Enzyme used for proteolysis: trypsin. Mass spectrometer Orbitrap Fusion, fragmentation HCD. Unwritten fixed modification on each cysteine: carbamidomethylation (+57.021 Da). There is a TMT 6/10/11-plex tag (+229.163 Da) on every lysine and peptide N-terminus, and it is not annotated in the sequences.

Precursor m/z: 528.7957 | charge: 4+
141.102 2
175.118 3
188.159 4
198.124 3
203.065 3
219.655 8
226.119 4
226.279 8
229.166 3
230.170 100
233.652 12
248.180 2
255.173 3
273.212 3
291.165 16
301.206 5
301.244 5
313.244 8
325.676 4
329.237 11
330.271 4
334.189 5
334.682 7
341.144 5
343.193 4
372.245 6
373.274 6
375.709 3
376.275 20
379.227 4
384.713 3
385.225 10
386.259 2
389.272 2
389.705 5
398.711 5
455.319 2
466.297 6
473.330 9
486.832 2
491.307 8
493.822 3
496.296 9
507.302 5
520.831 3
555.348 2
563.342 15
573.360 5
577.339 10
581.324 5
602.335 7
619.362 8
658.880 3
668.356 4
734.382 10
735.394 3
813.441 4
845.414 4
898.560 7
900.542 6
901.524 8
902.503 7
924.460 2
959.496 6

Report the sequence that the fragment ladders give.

Neutral precursor mass: 2111.154 Da, from m/z 528.7957 at charge 4+.

y ions in order from the C-terminus, measured from water plus a proton (19.018):
y1 376.275: +357.257 = K(+229.16)
y2 491.307: +115.032 = D
y3 619.362: +128.055 = Q
y4 734.382: +115.020 = D
y6 959.496: +225.114 = a mass that would fit P + Q
Remainder from the last y ion to MH+: 1152.66 = residues not identified by this step

Take a proton (1.007) as the start and read the b series from the N-terminus:
b1 329.237: +328.230 = V with the terminal +229.16
b2 466.297: +137.060 = H
b3 581.324: +115.027 = D
b4 668.356: +87.032 = S

Given the precursor mass, the b ion at 668.356 and the y ion at 959.496 break bonds that are 485.32 apart: a mass that would fit K(+229.16) + Q

Sequence with mass gaps: VHDS(485.32 Da)(225.114 Da)DQDK.

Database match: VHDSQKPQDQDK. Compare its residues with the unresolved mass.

The gap of 485.32 is QK(tmt), calculated 485.316.
The gap of 225.114 is PQ, calculated 225.111.
Its calculated mass is 2111.158 Da, and the precursor gives 2111.154.

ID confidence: 0.99
Peak assignments: y1 at 376.275, y2 at 491.307, y3 at 619.362, y4 at 734.382, y6 at 959.496, y7²⁺ at 658.880, b1 at 329.237, b2 at 466.297, b2²⁺ at 233.652, b3 at 581.324, b3²⁺ at 291.165, b4 at 668.356, b4²⁺ at 334.682, b5²⁺ at 398.711, b6²⁺ at 577.339, b6³⁺ at 385.225, y3-NH3 at 602.335, y5-NH3 at 845.414, b4-H2O²⁺ at 325.676, b5-H2O²⁺ at 389.705, a1 at 301.244, int PQD at 341.144, tag ion at 230.170